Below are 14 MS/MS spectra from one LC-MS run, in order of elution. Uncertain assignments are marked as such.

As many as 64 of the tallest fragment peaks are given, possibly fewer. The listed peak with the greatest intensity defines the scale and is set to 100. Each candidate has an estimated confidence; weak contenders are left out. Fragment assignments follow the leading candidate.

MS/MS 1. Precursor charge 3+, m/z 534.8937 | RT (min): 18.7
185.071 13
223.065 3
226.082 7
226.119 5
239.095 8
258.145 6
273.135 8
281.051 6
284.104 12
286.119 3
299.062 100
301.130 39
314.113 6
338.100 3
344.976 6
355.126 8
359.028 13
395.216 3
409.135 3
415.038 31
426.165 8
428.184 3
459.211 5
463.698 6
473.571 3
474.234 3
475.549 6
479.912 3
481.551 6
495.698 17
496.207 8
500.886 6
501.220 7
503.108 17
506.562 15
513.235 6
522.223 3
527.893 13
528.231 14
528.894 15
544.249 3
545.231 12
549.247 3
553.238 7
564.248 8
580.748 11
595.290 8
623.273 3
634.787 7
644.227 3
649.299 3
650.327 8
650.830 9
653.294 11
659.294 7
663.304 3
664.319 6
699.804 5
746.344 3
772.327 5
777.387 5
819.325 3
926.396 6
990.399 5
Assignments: y3 +HM[+15.9949]R (459.211), y5 +AE (659.294), y6 +C[+57.0215] (819.325), y8 +GN (990.399), y8²⁺ (495.698), y9²⁺ +V (545.231), y10²⁺ +A (580.748), y3-CH4SO (395.216), y4-NH3²⁺ (286.119), y8-CH4SO²⁺ (463.698), y9-CH4SO²⁺ (513.235), b2-NH3 (226.082), b3-NH3 (355.126), b4-NH3 (426.165), b5-H2O (496.207), b6-H2O (595.290), b7-NH3 (653.294), b9-H2O (926.396), prec-H2O³⁺ (528.894)
Sequences that fit:
1) QNEAAVGNC[+57.0215]AEHM[+15.9949]R | 90%
Organism: Homo sapiens

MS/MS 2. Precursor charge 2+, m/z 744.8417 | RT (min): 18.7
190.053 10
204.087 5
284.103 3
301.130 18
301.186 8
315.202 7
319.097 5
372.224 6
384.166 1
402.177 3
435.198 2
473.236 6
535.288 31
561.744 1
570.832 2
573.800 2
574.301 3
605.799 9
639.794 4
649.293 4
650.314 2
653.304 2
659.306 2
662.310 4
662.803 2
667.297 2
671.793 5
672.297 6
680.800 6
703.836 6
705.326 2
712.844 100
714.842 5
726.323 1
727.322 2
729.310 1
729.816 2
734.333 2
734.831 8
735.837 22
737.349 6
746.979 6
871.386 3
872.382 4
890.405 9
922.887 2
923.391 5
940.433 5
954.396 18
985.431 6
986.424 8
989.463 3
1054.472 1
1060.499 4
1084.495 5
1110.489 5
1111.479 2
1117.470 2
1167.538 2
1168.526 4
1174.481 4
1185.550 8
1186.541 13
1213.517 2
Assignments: y3 +PAK (315.202), y4 +G (372.224), y5 +Y (535.288), y6 +D (650.314), y10²⁺ (605.799), b3 +YDR (435.198), b7 (954.396), b8 +Y (1117.470), b9 +G (1174.481), b11²⁺ +PA (671.793), y10-CH4SO²⁺ (573.800), b7-CH4SO (890.405), b9-CH4SO (1110.489), prec-CH4SO²⁺ (712.844), prec-H2O²⁺ (735.837), b11²⁺ 13C (672.297)
Sequences that fit:
1) YDREM[+15.9949]KDYGPAK | 99%
Organism: Homo sapiens

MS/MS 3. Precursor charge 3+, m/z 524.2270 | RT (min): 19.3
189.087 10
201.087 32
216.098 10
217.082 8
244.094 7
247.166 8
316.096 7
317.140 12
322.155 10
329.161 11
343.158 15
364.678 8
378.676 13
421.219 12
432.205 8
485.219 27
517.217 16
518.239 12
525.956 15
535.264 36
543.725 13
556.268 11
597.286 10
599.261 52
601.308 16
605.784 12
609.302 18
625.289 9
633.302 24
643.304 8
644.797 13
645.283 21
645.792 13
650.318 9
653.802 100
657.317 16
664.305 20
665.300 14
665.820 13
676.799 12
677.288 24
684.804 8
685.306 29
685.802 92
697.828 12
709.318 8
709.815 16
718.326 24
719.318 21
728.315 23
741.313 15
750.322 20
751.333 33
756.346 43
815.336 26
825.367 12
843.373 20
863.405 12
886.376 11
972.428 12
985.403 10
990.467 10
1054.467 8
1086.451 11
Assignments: y2 +M[+15.9949]R (322.155), y3 +Y (485.219), y4 +N (599.261), y5 +E (728.315), y6 +S (815.336), y7 +A (886.376), y9 +PA (1054.467), y10²⁺ +R (605.784), y11²⁺ +C[+57.0215] (685.802), y12²⁺ +E (750.322), b2 +AE (201.087), b4 +C[+57.0215]R (517.217), b6 +PA (685.306), b6²⁺ (343.158), b7 +A (756.346), b7²⁺ (378.676), b8 +S (843.373), b9 +E (972.428), b10 +N (1086.451), b10²⁺ (543.725), y3-CH4SO (421.219), y4-CH4SO (535.264), y5-CH4SO (664.305), y6-CH4SO (751.333), y9-CH4SO (990.467), y11-CH4SO²⁺ (653.802), y11-H2O²⁺ (676.799), y11-NH3²⁺ (677.288), y12-CH4SO²⁺ (718.326), y12-H2O²⁺ (741.313), b8-H2O (825.367), a6 (657.317), int(SE-CO) (189.087), int(EN-CO) (216.098), int(SE) (217.082), int(EN) (244.094), int(C[+57.0215]R) (317.140)
Sequences that fit:
1) AEC[+57.0215]RPAASENYM[+15.9949]R | 99%
Organism: Homo sapiens

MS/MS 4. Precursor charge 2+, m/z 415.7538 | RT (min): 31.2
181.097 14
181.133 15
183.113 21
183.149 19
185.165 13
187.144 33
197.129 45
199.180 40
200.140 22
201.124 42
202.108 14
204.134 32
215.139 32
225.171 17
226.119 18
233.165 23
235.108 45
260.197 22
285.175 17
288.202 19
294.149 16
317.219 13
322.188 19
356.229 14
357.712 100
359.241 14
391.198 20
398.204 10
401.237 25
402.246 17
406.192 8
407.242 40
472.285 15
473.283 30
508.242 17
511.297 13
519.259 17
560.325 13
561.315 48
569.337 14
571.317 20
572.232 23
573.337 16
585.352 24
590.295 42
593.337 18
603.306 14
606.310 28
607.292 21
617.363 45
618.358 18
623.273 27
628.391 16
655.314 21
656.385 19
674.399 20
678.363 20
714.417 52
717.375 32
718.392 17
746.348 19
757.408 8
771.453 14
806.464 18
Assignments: y5 (561.315), y6 +L (674.399), b5 (585.352), b6 +A (656.385), a6 (628.391), prec-NH3²⁺ (407.242)
Sequences that fit:
1) RLPFAAR | 90%
Organism: Homo sapiens

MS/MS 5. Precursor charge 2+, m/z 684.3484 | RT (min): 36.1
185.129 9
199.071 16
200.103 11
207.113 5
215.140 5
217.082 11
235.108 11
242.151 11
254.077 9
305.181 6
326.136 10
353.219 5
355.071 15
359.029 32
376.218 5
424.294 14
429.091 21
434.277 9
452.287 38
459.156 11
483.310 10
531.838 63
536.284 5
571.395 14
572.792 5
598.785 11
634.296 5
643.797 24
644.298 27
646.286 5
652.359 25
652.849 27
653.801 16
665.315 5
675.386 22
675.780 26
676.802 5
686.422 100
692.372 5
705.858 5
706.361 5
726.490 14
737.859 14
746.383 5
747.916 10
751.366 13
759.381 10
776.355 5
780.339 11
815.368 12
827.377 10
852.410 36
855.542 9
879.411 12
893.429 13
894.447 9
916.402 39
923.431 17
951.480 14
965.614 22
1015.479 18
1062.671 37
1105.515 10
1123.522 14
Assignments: y3 +SAK (305.181), y4 +A (376.218), y7 +YM[+15.9949]E (815.368), y8 +T (916.402), y9 +V (1015.479), b3 +[-17.0265]-QLK (353.219), b4 +V (452.287), y7-CH4SO (751.366), y8-CH4SO (852.410), y9-CH4SO (951.480), b2-H2O (207.113), b4-H2O (434.277), a4 (424.294)
Sequences that fit:
1) [-17.0265]-QLKVTYM[+15.9949]EASAK | 90%
Organism: Homo sapiens

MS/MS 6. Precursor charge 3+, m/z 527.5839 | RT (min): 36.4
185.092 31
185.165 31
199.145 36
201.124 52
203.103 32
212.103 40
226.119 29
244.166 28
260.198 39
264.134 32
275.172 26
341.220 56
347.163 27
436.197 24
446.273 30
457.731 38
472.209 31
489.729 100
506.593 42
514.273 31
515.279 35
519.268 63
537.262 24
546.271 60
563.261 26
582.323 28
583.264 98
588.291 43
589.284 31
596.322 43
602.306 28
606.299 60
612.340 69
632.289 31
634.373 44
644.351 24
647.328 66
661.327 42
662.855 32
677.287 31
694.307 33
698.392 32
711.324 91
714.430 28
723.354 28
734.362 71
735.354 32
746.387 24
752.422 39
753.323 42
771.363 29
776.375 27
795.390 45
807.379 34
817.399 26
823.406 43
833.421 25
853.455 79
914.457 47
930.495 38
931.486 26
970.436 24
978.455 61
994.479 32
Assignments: y3 +M[+15.9949]NR (436.197), y4 +F (583.264), y5 +Q (711.324), y8 +PSV (994.479), y9²⁺ +P (546.271), b2 +IS (201.124), b8 (771.363), y4-CH4SO (519.268), y5-CH4SO (647.328), y5-NH3 (694.307), y7-CH4SO (833.421), y9-CH4SO²⁺ (514.273), y9-H2O²⁺ (537.262), b5-H2O (472.209)
Sequences that fit:
1) ISSDSPPSVQFM[+15.9949]NR | 99%
Organism: Homo sapiens

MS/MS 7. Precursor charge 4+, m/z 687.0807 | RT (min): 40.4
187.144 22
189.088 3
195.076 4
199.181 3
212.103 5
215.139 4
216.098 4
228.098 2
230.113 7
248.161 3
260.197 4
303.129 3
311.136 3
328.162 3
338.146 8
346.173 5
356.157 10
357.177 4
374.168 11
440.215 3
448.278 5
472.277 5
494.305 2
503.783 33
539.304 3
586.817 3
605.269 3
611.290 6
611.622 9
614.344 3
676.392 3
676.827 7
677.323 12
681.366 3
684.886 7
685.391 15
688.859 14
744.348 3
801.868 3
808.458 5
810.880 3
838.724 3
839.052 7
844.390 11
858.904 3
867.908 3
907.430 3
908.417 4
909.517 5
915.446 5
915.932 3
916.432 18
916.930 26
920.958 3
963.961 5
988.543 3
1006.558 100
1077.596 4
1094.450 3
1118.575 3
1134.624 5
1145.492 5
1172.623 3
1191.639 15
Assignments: y5 (614.344), y12²⁺ (744.348), y13²⁺ +D (801.868), y15²⁺ +NL (915.446), y16²⁺ +P (963.961), y21³⁺ (844.390), b2 +TI (215.139), b6²⁺ (346.173), a2 (187.144)
Sequences that fit:
1) TIC[+57.0215]TKSQPNLDTC[+57.0215]AFHEQPELQK | 90%

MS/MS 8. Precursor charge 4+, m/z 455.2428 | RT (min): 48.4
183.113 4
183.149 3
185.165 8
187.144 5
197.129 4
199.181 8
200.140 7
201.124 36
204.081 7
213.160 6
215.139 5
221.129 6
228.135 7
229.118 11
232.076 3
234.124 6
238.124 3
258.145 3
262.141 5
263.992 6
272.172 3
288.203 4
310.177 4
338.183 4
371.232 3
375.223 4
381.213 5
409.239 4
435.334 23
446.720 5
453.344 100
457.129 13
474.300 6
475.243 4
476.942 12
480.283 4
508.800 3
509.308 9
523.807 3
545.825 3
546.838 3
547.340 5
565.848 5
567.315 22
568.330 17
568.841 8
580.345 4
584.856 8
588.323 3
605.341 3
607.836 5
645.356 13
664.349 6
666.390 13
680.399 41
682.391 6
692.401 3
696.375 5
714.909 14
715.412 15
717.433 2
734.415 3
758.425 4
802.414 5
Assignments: y2 +YR (338.183), y3 +H (475.243), y3²⁺ (238.124), y4 +L (588.323), y9²⁺ (584.856), y10²⁺ +Y (666.390), y11²⁺ +P (714.909), y11³⁺ (476.942), y12²⁺ +S (758.425), b2 +C[+57.0215]A (232.076), a2 (204.081), y11²⁺ 13C (715.412)
Sequences that fit:
1) C[+57.0215]AASPYLRPLTLHYR | 90%
Organism: Homo sapiens

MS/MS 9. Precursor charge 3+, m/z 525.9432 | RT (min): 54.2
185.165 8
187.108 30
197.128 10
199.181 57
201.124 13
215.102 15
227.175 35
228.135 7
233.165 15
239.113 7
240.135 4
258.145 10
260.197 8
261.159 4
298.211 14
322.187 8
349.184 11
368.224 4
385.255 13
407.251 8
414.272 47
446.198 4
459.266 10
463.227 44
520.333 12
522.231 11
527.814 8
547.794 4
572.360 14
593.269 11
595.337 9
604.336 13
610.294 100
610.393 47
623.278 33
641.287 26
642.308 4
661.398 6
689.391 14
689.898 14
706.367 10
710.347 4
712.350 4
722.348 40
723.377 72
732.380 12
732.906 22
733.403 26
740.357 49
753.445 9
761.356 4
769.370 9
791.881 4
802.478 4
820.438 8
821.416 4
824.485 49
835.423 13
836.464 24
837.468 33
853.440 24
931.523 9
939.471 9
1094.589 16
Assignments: y3 +SSR (349.184), y4 +N (463.227), y5 +F (610.294), y6 +L (723.377), y7 +L (836.464), b2 +TH (239.113), b6 (641.287), b7 +V (740.357), b8 +L (853.440), y4-NH3 (446.198), y5-NH3 (593.269), y8-H2O²⁺ (459.266), b5-H2O (522.231), b6-H2O (623.278), b7-H2O (722.348), b8-H2O (835.423), int(SV) (187.108), int(LL-CO) (199.181), int(VT) (201.124), int(LL) (227.175), int(LF-CO) (233.165), int(LF) (261.159)
Sequences that fit:
1) THDSVTVLLFNSSR | 99%
Organism: Homo sapiens

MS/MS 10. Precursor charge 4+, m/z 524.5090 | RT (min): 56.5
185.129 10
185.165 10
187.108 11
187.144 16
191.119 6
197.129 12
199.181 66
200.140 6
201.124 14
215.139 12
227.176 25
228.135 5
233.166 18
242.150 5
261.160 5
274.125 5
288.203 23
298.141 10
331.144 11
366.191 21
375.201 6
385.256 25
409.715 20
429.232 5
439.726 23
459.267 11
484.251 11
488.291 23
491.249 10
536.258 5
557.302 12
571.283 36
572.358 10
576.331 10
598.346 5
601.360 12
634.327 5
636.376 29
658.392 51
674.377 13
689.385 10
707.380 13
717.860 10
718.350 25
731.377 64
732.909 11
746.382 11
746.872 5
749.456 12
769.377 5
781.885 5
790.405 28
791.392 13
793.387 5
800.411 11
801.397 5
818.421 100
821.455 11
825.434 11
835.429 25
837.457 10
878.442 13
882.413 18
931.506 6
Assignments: y13²⁺ (781.885), b2 +NL (228.135), b3 +F (375.201), b8 (878.442), y9-NH3²⁺ (536.258), a2 (200.140)
Sequences that fit:
1) NLFASFPTEESSINYTFK | 60%

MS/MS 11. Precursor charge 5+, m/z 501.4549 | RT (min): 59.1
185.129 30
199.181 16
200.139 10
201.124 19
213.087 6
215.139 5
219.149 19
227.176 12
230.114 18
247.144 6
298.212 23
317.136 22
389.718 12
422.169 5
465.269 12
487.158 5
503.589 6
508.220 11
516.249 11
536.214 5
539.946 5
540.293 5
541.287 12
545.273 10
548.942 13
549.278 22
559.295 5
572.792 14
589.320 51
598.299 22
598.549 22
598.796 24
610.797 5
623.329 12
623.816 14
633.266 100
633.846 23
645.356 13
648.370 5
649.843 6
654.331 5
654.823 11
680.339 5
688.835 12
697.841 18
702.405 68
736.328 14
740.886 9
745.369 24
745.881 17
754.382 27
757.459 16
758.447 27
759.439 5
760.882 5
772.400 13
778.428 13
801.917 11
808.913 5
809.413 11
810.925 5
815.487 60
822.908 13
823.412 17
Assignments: y3 +C[+57.0215]DK (422.169), y4 +N (536.214), y5 +P (633.266), y5²⁺ (317.136), y11²⁺ (680.339), b10²⁺ (572.792), b13²⁺ +LYS (754.382), b14²⁺ +L (810.925), b13-H2O²⁺ (745.369), b14-H2O²⁺ (801.917), int(PNC[+57.0215]D) (487.158)
Sequences that fit:
1) LPDERGPLEHLYSLHIPNC[+57.0215]DK | 90%
Organism: Homo sapiens

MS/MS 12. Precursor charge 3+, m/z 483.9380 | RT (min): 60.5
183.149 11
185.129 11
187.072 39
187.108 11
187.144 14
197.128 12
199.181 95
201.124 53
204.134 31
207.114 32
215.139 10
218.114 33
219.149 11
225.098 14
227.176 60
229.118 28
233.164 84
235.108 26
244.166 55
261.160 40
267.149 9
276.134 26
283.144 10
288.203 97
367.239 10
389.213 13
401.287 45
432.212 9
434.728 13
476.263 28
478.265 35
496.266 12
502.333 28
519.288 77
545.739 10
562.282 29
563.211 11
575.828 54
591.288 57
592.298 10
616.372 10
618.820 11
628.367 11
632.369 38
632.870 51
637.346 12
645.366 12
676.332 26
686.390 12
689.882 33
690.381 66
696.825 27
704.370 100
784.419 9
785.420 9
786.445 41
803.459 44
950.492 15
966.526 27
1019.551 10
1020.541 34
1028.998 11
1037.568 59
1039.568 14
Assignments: y5 (562.282), y6 +K (690.381), y7 +L (803.459), y8 +Y (966.526), y9 +A (1037.568), y9²⁺ (519.288), y10²⁺ +I (575.828), y11²⁺ +L (632.369), y12²⁺ +D (689.882), b2 +AD (187.072), y7-NH3 (786.445), y9-H2O (1019.551), y9-NH3 (1020.541), prec-NH3³⁺ (478.265), y11²⁺ 13C (632.870)
Sequences that fit:
1) ADLIAYLKKATNE | 99%
Organism: Homo sapiens

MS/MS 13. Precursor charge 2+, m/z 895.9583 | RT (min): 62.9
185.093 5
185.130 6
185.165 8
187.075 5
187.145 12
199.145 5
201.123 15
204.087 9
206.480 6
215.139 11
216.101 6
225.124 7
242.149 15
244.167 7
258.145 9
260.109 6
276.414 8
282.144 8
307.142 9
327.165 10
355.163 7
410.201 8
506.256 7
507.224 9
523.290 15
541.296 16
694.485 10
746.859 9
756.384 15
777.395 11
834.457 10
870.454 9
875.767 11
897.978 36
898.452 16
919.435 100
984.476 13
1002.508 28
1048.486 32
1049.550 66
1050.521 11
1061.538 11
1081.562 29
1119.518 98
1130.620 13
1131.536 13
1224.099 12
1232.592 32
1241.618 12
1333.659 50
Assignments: y2 +C[+57.0215]K (307.142), y4 +AE (507.224), y8 (919.435), y9 +E (1048.486), y10 +A (1119.518), y11 +I (1232.592), y12 +T (1333.659), b2 +SL (201.123), b3 +G (258.145), b4-H2O (327.165), b6-H2O (541.296), int(IA) (185.130), int(LT-CO) (187.145), int(LT) (215.139)
Sequences that fit:
1) SLGSLTIAEPAMIAEC[+57.0215]K | 99%
Organism: Homo sapiens

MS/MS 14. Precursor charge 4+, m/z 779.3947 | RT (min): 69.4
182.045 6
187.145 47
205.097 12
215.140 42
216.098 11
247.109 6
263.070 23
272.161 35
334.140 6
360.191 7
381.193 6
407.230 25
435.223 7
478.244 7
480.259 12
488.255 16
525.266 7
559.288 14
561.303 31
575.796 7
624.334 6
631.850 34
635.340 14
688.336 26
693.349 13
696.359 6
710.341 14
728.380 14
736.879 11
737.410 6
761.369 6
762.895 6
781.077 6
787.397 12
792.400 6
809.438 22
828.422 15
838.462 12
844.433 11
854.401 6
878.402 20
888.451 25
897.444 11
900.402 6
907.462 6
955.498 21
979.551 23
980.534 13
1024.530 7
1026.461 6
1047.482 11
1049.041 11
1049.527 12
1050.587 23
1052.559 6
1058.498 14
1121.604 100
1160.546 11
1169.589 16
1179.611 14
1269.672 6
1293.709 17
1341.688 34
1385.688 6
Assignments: y4 (488.255), y5 +A (559.288), y6 +E (688.336), y7 +V (787.397), y8 +T (888.451), y13 (1385.688), y13²⁺ (693.349), y14²⁺ +S (736.879), b11 (1169.589), y6-CH4SO (624.334), y16-NH3²⁺ (828.422), b2-H2O (247.109), b3-H2O (360.191)
Sequences that fit:
1) YTLPPGVDPTQVSSSLSPEGTLTVEAPM[+15.9949]PK | 90%
Organism: Homo sapiens
Probable co-eluting peptide: DM[+15.9949]LEAGILDTYLGK, charge 2, m/z 777.89; its peaks: b2 (263.070), y6 (696.359), y7 (809.438), y9 (979.551), y10 (1050.587)

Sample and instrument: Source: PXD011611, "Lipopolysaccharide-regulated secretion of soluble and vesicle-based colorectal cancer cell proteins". The sample is from Homo sapiens. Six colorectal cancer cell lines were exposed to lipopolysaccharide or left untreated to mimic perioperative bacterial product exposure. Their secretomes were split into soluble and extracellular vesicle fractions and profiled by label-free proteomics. Recorded for this sample: health: colorectal cancer. Proteolysis was carried out with trypsin. Acquisition: HCD on Q Exactive.